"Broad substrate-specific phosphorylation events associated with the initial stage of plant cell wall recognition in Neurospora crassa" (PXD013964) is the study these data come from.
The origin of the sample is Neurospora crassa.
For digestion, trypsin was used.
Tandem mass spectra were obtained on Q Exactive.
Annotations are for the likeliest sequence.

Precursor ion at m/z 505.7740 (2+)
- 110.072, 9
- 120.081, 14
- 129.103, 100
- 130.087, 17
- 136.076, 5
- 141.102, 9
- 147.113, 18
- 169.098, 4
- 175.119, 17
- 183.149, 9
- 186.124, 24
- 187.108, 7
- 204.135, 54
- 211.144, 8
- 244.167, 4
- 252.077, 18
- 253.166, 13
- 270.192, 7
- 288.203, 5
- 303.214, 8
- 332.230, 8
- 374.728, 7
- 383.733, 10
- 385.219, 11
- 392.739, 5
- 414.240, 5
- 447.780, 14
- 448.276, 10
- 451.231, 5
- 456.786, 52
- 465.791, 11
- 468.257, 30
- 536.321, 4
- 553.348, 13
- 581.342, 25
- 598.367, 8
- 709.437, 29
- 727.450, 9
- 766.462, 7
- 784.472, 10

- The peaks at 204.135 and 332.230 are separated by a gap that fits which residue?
  The two peaks differ by 128.095; this matches lysine (K), residue mass 128.095.

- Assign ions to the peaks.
  y1 +K at 147.113, y2 +G at 204.135, y3 +K at 332.230, b2 +LR at 270.192, b3 +D at 385.219, y1-H2O at 129.103, y1-NH3 at 130.087, y2-H2O at 186.124, y2-NH3 at 187.108, b2-NH3 at 253.166, b4-H3PO4 at 468.257, b5-H3PO4 at 581.342, b6-H3PO4 at 709.437, b7-H3PO4 at 766.462, b7-H3PO4^2+ at 383.733, precursor-H3PO4^2+ at 456.786

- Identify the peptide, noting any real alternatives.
  LRDT[+79.9663]IKGK (secure, 99%)

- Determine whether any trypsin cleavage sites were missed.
  n = 2; after R2 and K6.